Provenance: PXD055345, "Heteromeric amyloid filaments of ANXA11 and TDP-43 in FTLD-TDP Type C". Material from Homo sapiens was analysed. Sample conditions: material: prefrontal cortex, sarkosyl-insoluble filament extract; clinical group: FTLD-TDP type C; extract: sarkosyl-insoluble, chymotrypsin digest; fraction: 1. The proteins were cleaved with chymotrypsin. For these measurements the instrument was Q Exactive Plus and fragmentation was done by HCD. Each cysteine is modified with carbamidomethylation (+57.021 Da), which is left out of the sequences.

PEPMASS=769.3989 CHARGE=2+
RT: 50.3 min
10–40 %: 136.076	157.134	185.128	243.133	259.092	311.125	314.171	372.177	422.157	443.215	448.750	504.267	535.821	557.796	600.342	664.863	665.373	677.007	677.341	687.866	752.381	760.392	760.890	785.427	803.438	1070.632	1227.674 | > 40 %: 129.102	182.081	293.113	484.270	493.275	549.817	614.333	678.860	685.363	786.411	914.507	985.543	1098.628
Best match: RENTLATKAIEEY (confidence 99%)
Mods: none
Elemental formula: C66H108N18O24
Theoretical neutral mass: 1536.7784 Da
Error: +3.2 ppm
Bonds covered: 8 of 12
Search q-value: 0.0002
Neutral mass: 1536.783 Da
Fragment assignments: 136.076 [imm(Y)] | 157.134 [int(LA-CO)] | 182.081 [y1] | 185.128 [int(LA)] | 243.133 [int(IE)] | 259.092 [int(EE)] | 293.113 [y2-H2O] | 311.125 [y2] | 314.171 [int(AIE)] | 372.177 [int(IEE)] | 422.157 [y3-H2O] | 443.215 [int(AIEE)] | 448.750 [b8-H2O++] | 484.270 [b9-H2O++] | 493.275 [b9++] | 549.817 [b10++] | 614.333 [b5] | 678.860 [b12++] | 685.363 [b6] | 752.381 [y6] | 760.392 [precursor-H2O++] | 760.890 [precursor-NH3++] | 786.411 [b7] | 914.507 [b8] | 985.543 [b9] | 1070.632 [a10] | 1098.628 [b10] | 1227.674 [b11]